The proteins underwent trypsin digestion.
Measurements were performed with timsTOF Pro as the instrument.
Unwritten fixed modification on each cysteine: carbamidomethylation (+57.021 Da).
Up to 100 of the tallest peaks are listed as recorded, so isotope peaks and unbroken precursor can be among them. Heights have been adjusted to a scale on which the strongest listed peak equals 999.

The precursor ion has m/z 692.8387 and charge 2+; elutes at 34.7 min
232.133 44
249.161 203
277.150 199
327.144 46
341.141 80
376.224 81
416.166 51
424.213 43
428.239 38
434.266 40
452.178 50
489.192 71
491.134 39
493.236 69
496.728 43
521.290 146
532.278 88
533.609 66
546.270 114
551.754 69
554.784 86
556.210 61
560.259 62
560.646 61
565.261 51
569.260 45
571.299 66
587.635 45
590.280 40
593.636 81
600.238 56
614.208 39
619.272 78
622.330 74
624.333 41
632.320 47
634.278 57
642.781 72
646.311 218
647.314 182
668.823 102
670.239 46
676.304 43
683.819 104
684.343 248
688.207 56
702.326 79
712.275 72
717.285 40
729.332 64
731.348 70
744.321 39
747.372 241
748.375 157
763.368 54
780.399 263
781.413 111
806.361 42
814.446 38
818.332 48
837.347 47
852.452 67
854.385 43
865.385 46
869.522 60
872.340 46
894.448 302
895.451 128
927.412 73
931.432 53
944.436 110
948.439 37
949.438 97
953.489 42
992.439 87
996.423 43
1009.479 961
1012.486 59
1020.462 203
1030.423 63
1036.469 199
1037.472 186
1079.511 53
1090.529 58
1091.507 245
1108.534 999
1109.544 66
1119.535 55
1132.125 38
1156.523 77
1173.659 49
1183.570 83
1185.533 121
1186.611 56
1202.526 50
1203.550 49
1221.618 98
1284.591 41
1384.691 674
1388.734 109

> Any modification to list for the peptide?
No, there is none to report.

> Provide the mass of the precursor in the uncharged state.
The neutral mass is 1383.663 Da, from (m/z − 1.00728) × 2.

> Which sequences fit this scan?
YLVDNSATSSSLK
P(correct): 0.90

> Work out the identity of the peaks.
y4 at 434.27; y5 at 521.29; y6 at 622.33; y8 at 780.40; y9 at 894.45; y10 at 1009.48; y11 at 1108.53; y11²⁺ at 554.78; y12 at 1221.62; b2 at 277.15; b3 at 376.22; b7 at 763.37; y10-NH3 at 992.44; y10-NH3²⁺ at 496.73; y11-H2O at 1090.53; y11-NH3 at 1091.51; y11-NH3²⁺ at 546.27; b10-H2O at 1020.46; a2 at 249.16; precursor-NH3²⁺ at 684.34; precursor at 1384.69; y9 M+1 at 895.45; y11 M+1 at 1109.54

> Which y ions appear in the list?
y4, y5, y6, y8, y9, y10, y11 and y12.